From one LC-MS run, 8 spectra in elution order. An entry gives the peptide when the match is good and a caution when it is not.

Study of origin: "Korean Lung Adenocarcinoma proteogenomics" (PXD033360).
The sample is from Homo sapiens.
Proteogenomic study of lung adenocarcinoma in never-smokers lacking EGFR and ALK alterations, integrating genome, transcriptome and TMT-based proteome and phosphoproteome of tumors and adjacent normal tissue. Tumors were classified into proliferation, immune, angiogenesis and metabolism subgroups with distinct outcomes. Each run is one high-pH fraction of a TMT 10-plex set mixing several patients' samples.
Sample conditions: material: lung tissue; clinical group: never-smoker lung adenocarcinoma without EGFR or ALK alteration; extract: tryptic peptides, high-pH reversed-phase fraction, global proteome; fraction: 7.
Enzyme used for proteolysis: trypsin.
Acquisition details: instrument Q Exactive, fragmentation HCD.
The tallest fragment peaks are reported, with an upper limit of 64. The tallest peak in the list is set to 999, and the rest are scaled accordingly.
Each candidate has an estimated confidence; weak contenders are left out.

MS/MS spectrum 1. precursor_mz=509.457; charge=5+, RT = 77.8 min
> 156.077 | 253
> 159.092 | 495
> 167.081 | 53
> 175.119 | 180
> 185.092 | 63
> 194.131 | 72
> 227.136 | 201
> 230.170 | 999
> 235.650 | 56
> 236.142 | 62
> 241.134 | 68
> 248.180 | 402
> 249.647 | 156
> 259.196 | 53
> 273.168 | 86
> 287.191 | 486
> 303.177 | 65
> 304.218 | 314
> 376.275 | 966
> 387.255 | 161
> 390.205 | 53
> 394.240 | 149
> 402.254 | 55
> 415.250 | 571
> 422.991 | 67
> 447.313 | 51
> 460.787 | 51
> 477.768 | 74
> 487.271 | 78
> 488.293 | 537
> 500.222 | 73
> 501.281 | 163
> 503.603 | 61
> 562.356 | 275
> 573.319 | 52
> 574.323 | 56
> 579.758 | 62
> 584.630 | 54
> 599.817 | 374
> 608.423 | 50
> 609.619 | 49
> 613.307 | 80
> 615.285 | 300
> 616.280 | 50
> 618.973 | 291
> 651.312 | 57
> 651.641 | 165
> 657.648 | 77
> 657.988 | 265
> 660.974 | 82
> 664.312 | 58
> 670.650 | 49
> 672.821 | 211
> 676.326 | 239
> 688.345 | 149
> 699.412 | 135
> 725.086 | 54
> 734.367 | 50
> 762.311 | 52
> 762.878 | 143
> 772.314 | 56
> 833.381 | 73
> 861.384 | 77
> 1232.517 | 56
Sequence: (tmt)-GQTGN(deam)SSRGPGDGGNRDHWK(tmt) selected as M+1
Confidence in the match: very likely, 90%
Molecular formula: C99[13C]8H166N34[15N]2O36 | Calculated monoisotopic mass: 2541.2475 Da | Matched intensity: 57% | Residues whose order the peaks leave open: S6-R8, P10-D12, G13-D17
Peaks accounted for: 376.275 y1 | 562.356 y2 | 699.412 y3 | 599.817 y8^2+ | 734.367 y11^2+ | 762.878 y12^2+ | 618.973 y15^3+ | 676.326 y17^3+ | 287.191 b1 | 415.250 b2 | 573.319 b4 | 688.345 b5 | 672.821 b12^2+ | 615.285 b17^3+ | 660.974 b18^3+ | 273.168 y2-17^2+ | 664.312 b12-17^2+ | 259.196 a1 | 387.255 a2 | 159.092 imm(W) | 230.170 cleaved tag | 574.323 b4 isotope

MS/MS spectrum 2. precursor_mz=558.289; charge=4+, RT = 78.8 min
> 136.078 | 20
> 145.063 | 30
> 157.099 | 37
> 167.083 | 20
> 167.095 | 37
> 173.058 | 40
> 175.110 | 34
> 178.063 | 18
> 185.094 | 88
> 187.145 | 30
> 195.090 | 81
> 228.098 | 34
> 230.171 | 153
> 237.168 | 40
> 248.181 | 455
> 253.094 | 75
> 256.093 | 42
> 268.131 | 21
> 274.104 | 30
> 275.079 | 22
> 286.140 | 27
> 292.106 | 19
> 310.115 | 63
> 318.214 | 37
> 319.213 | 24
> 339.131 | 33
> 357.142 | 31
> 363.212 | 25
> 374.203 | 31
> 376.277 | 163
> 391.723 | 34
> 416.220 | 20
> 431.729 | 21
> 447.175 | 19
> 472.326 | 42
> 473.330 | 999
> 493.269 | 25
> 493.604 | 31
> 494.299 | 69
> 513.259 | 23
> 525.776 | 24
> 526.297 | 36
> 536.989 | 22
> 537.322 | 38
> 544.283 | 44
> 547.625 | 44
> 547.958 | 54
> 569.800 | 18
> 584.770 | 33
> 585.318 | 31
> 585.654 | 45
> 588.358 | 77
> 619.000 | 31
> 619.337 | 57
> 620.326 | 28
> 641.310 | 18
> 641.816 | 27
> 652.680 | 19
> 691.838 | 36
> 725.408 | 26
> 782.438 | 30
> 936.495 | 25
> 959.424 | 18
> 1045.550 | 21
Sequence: (tmt)-GDTTTLYSQGGHGHDPK(tmt) selected as M+1
Confidence in the match: likely, 75%
Peaks accounted for: 376.277 y1 | 473.330 y2 | 237.168 y2^2+ | 588.358 y3 | 363.212 y4^2+ | 782.438 y5 | 391.723 y5^2+ | 310.115 internal-GHD | 447.175 internal-HGHD | 136.078 imm(Y) | 230.171 cleaved tag

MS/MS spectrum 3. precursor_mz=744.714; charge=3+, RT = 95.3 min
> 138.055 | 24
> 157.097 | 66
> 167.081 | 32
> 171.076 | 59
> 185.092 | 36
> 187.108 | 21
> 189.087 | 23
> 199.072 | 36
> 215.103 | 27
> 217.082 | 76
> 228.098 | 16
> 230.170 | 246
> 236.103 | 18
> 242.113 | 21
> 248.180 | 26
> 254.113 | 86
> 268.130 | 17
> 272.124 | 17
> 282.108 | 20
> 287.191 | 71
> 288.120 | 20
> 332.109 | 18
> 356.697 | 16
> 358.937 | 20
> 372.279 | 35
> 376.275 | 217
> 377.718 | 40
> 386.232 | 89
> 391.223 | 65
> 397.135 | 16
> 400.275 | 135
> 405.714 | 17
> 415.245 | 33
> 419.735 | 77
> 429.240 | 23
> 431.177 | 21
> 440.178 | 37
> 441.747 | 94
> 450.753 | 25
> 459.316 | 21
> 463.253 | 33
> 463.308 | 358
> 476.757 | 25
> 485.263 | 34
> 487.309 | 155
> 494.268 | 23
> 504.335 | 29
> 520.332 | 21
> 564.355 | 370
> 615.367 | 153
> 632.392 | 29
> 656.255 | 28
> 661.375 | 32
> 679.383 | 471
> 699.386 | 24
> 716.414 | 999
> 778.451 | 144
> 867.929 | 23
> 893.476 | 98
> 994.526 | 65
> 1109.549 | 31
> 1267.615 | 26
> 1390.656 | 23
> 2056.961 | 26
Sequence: (tmt)-GLSQM(ox)TTSADTDVDTSK(tmt) selected as M+1
Confidence in the match: very likely, 85%
Lower-ranked matches: (tmt)-GLSQTM(ox)TSADTDVDTSK(tmt) selected as M+1 (long shot, 5%)
Molecular formula: C85[13C]8H157N21[15N]2O37S | Calculated monoisotopic mass: 2230.1041 Da | Matched intensity: 57% | Residues whose order the peaks leave open: M5-T7, S8-A9
Peaks accounted for (top candidate): 376.275 y1 | 463.308 y2 | 564.355 y3 | 679.383 y4 | 778.451 y5 | 893.476 y6 | 994.526 y7 | 1109.549 y8 | 1267.615 y10 | 287.191 b1 | 400.275 b2 | 487.309 b3 | 615.367 b4 | 661.375 y4-18 | 372.279 a2 | 459.316 a3 | 171.076 internal-TS-18 | 187.108 internal-DV-28 | 189.087 internal-TS | 199.072 internal-DT-18 | 215.103 internal-DV | 217.082 internal-DT | 288.120 internal-ADT | 332.109 internal-DTD | 431.177 internal-DTDV | 230.170 cleaved tag

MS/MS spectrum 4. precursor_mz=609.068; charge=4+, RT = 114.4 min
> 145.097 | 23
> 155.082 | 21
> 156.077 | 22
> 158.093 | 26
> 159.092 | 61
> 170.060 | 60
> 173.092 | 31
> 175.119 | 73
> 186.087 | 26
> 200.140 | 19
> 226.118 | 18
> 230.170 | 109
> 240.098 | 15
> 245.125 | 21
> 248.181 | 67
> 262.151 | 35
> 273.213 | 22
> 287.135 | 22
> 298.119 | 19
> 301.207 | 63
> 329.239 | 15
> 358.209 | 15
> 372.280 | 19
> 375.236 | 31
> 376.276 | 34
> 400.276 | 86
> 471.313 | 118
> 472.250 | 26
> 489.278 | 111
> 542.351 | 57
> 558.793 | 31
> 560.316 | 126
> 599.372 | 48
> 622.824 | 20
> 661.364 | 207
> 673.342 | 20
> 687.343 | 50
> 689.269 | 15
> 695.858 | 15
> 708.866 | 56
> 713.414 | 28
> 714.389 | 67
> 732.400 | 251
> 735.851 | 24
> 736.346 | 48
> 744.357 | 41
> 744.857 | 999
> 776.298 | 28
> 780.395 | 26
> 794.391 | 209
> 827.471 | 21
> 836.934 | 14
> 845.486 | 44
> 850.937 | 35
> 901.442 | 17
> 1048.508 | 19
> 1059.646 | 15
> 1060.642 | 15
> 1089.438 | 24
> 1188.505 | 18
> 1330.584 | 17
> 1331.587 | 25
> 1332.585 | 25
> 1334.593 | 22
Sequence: (tmt)-AVAAGNSC(cam)RQEDVIATANLSR selected as M+1
Confidence in the match: near certain, 99%
Molecular formula: C96[13C]4H171N32[15N]O35S | Calculated monoisotopic mass: 2431.2441 Da | Matched intensity: 81% | Residues whose order the peaks leave open: S7-R9
Peaks accounted for: 175.119 y1 | 262.151 y2 | 375.236 y3 | 489.278 y4 | 560.316 y5 | 661.364 y6 | 732.400 y7 | 845.486 y8 | 301.207 b1 | 400.276 b2 | 471.313 b3 | 542.351 b4 | 599.372 b5 | 713.414 b6 | 558.793 b9^2+ | 622.824 b10^2+ | 687.343 b11^2+ | 744.857 b12^2+ | 794.391 b13^2+ | 850.937 b14^2+ | 158.093 y1-17 | 245.125 y2-17 | 358.209 y3-17 | 472.250 y4-17 | 714.389 y7-18 | 827.471 y8-18 | 735.851 b12-18^2+ | 736.346 b12-17^2+ | 273.213 a1 | 372.280 a2 | 145.097 internal-AT-28 | 155.082 internal-AT-18 | 173.092 internal-AT | 186.087 internal-AN | 287.135 internal-TAN | 230.170 cleaved tag

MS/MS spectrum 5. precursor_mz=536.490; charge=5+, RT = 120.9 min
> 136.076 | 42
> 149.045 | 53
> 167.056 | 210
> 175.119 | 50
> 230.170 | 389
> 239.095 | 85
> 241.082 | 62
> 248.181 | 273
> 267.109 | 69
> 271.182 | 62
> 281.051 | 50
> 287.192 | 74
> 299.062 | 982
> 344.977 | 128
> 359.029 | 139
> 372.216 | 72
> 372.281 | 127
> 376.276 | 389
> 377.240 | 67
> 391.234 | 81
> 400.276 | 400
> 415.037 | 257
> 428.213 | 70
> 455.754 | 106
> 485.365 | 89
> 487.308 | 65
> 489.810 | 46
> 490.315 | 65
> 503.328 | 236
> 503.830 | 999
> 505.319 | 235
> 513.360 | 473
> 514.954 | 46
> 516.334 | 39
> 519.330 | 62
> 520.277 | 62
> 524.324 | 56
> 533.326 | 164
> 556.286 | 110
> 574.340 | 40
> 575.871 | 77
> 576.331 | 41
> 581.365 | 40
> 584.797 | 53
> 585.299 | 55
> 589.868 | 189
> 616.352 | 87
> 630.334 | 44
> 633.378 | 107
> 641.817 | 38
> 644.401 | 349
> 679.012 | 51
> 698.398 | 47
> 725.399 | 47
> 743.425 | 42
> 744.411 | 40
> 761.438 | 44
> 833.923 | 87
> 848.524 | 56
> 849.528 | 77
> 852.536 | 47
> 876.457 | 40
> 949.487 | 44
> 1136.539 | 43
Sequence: (tmt)-GLIMHEEENLDRLHQQEK(tmt) selected as M+1
Confidence in the match: near certain, 99%
Molecular formula: C109[13C]8H191N31[15N]2O36S | Calculated monoisotopic mass: 2676.4059 Da | Matched intensity: 41% | Residues whose order the peaks leave open: L10-R12, L13-H14
Peaks accounted for: 376.276 y1 | 505.319 y2 | 633.378 y3 | 761.438 y4 | 698.398 y9^2+ | 287.192 b1 | 400.276 b2 | 513.360 b3 | 644.401 b4 | 391.234 b5^2+ | 455.754 b6^2+ | 520.277 b7^2+ | 584.797 b8^2+ | 641.817 b9^2+ | 833.923 b12^2+ | 556.286 b12^3+ | 487.308 y2-18 | 616.352 y3-17 | 743.425 y4-18 | 744.411 y4-17 | 372.216 y4-18^2+ | 372.281 a2 | 485.365 a3 | 230.170 cleaved tag | 585.299 b8^2+ isotope

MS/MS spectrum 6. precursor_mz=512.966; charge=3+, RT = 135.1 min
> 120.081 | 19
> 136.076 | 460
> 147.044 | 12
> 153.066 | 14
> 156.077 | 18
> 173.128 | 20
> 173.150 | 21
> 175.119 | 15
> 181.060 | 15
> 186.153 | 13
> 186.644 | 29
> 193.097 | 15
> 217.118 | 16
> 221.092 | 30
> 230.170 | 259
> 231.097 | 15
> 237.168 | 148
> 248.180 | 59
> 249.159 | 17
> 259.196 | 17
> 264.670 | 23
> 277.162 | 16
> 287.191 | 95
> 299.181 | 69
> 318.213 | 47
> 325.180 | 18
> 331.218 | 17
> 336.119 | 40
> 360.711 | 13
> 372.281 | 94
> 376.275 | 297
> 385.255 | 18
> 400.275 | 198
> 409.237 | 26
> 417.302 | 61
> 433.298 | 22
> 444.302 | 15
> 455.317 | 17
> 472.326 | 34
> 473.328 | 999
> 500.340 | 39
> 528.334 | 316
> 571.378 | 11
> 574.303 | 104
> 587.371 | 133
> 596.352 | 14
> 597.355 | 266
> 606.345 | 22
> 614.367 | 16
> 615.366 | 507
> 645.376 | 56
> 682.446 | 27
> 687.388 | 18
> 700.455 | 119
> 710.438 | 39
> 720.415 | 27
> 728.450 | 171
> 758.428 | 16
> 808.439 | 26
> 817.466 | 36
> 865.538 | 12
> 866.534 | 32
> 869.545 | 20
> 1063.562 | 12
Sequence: (tmt)-GIQSLYGDPK(tmt) selected as M+1
Confidence in the match: near certain, 99%
Molecular formula: C64[13C]8H116N14[15N]2O20 | Calculated monoisotopic mass: 1534.8761 Da | Matched intensity: 81% | Residues whose order the peaks leave open: G7-D8
Peaks accounted for: 376.275 y1 | 473.328 y2 | 237.168 y2^2+ | 645.376 y4 | 808.439 y5 | 287.191 b1 | 400.275 b2 | 528.334 b3 | 615.366 b4 | 728.450 b5 | 1063.562 b8 | 455.317 y2-18 | 597.355 b4-18 | 710.438 b5-18 | 259.196 a1 | 372.281 a2 | 500.340 a3 | 587.371 a4 | 700.455 a5 | 193.097 internal-YG-28 | 221.092 internal-YG | 336.119 internal-YGD | 136.076 imm(Y) | 230.170 cleaved tag

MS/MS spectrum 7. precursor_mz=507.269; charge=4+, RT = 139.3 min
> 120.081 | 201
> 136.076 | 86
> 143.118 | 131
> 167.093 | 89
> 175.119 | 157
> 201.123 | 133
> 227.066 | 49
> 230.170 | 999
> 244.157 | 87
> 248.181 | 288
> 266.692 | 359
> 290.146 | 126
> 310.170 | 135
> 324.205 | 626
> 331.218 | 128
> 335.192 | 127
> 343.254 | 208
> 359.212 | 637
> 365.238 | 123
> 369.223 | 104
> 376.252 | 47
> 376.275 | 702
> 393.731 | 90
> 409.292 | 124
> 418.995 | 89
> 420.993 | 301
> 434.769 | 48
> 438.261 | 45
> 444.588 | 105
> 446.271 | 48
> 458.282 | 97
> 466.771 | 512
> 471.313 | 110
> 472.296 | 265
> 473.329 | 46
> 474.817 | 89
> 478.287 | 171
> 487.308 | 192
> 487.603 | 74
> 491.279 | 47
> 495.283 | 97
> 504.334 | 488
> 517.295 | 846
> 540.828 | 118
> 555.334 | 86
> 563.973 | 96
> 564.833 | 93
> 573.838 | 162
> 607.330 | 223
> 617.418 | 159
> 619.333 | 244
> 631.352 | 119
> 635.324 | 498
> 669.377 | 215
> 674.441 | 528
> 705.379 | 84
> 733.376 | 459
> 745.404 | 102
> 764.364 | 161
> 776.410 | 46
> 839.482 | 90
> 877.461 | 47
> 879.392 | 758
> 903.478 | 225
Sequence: (tmt)-EFEEDLTGIDDRK(tmt) selected as M+1
Confidence in the match: near certain, 99%
Molecular formula: C82[13C]8H143N19[15N]2O31 | Calculated monoisotopic mass: 2024.0468 Da | Matched intensity: 53% | Residues whose order the peaks leave open: F2-E3, I9-D10
Peaks accounted for: 376.275 y1 | 266.692 y2^2+ | 324.205 y3^2+ | 438.261 y5^2+ | 466.771 y6^2+ | 517.295 y7^2+ | 573.838 y8^2+ | 631.352 y9^2+ | 359.212 b1 | 635.324 b3 | 764.364 b4 | 879.392 b5 | 745.404 y4-17 | 564.833 y8-18^2+ | 331.218 a1 | 478.287 a2 | 607.330 a3 | 120.081 imm(F) | 230.170 cleaved tag

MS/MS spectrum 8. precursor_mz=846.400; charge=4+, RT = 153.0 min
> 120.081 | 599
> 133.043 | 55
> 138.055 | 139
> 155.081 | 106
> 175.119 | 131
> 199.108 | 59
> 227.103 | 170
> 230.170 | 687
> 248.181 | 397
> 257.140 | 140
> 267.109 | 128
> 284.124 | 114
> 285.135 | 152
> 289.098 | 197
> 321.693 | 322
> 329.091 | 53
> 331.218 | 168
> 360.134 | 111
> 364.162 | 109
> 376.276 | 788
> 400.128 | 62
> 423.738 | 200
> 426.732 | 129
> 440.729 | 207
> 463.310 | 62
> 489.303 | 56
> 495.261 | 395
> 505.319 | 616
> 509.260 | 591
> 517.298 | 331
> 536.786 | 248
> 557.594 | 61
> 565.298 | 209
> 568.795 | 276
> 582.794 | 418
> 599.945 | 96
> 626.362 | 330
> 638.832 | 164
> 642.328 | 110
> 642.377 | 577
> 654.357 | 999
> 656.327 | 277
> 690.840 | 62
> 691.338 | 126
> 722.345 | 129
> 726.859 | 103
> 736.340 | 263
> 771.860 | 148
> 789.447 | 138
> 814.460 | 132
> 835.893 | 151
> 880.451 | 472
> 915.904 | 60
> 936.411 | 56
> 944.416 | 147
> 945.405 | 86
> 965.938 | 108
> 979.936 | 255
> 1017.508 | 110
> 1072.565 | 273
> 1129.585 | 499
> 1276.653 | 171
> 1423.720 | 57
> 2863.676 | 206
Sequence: (tmt)-TWHPEHFFC(cam)AQC(cam)GAFFGPEGFHEK(tmt) selected as M+1
Confidence in the match: near certain, 99%
Molecular formula: C152[13C]8H215N37[15N]2O39S2 | Calculated monoisotopic mass: 3380.5690 Da | Matched intensity: 81% | Residues whose order the peaks leave open: P4-E5, P18-E19
Peaks accounted for: 376.276 y1 | 505.319 y2 | 642.377 y3 | 321.693 y3^2+ | 789.447 y4 | 423.738 y5^2+ | 1072.565 y7 | 536.786 y7^2+ | 1129.585 y8 | 565.298 y8^2+ | 1276.653 y9 | 638.832 y9^2+ | 1423.720 y10 | 331.218 b1 | 517.298 b2 | 654.357 b3 | 880.451 b5 | 440.729 b5^2+ | 1017.508 b6 | 509.260 b6^2+ | 582.794 b7^2+ | 656.327 b8^2+ | 736.340 b9^2+ | 771.860 b10^2+ | 835.893 b11^2+ | 557.594 b11^3+ | 915.904 b12^2+ | 944.416 b13^2+ | 979.936 b14^2+ | 489.303 a2 | 626.362 a3 | 155.081 internal-GP | 199.108 internal-PE-28 | 227.103 internal-PE | 257.140 internal-HF-28 | 267.109 internal-EH | 284.124 internal-GPE | 285.135 internal-HF | 289.098 internal-QC(cam) | 360.134 internal-C(cam)AQ | 364.162 internal-HPE | 120.081 imm(F) | 133.043 imm(C(cam)) | 230.170 cleaved tag